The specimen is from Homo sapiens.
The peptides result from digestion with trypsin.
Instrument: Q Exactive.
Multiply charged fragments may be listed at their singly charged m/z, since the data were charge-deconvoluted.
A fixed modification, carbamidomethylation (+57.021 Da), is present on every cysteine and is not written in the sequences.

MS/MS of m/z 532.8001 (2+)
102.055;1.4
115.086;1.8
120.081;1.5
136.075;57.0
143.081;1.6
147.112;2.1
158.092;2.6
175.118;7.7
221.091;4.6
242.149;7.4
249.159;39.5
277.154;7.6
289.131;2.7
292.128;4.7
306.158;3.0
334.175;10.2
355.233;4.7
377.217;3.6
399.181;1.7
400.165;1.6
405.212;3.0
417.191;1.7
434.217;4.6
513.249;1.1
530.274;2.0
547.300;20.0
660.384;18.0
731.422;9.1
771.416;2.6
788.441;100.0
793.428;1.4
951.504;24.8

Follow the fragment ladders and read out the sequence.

The neutral mass calculated from the precursor m/z 532.8001 and charge 2+ is 1063.586 Da.

y series, read from the C-terminus, beginning at water plus a proton (19.018):
y1 175.118: +156.100 = R
y2 306.158: +131.040 = M
y3 434.217: +128.059 = Q
y4 547.300: +113.083 = L/I
y5 660.384: +113.084 = L/I
y6 731.422: +71.038 = A
y7 788.441: +57.019 = G
y8 951.504: +163.063 = Y
Subtracting the last y ion from MH+: 113.09 = L/I

b series from the N-terminal end, starting value H+ (1.007):
b2 277.154: +276.147 = perhaps L/I + Y (order unknown)
b3 334.175: +57.021 = G
b4 405.212: +71.037 = A

We match the spectrum to LYGAILQMR, calculated mass 1063.585 Da. The ladders do not distinguish L from I.

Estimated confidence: almost certain, 99%
Peak assignments: 788.441 = y7 | 136.075 = imm(Y) | 249.159 = a2 | 951.504 = y8 | 547.300 = y4 | 660.384 = y5 | 334.175 = b3 | 731.422 = y6 | 175.118 = y1 | 277.154 = b2 | 242.149 = LQ internal | 292.128 = YGA internal | 355.233 = ILQ internal | 434.217 = y3 | 221.091 = YG internal | 377.217 = a4 | 405.212 = b4 | 306.158 = y2 | 289.131 = y2-NH3 | 771.416 = y7-NH3 | 158.092 = y1-NH3 | 530.274 = y4-NH3 | 417.191 = y3-NH3